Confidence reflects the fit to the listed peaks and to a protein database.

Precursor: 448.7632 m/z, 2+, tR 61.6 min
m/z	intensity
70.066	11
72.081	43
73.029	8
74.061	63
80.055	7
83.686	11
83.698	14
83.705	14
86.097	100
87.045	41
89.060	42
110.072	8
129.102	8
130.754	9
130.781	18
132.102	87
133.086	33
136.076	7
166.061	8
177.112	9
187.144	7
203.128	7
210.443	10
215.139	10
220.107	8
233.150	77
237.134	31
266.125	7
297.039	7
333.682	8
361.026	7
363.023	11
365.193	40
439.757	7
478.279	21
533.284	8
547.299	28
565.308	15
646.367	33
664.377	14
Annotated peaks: 132.102: y1 | 233.150: y2 | 237.134: b2 | 365.193: b3 | 478.279: b4 | 565.308: b5 | 664.377: b6 | 215.139: y2-H2O | 547.299: b5-H2O | 646.367: b6-H2O | 439.757: precursor-H2O^2 | 266.125: internal HQ | 72.081: V immonium | 74.061: T immonium | 86.097: L/I immonium | 110.072: H immonium
Peptide matches:
- VHQLSVTL: 0.99
Precursor error: -1.0 ppm
Backbone bonds with an ion: 6 of 7
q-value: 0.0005
Neutral mass: 895.512 Da
Residues whose order the peaks leave open: V1-H2

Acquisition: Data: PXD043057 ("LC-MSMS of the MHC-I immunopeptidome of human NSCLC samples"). Organism of origin: Homo sapiens. The sample: material: lung tumor tissue; clinical group: non-small cell lung carcinoma; extract: MHC class I immunoprecipitation (W6/32), eluted peptides. The experiment did not involve protease digestion of the sample. The peptides were measured on orbitrap.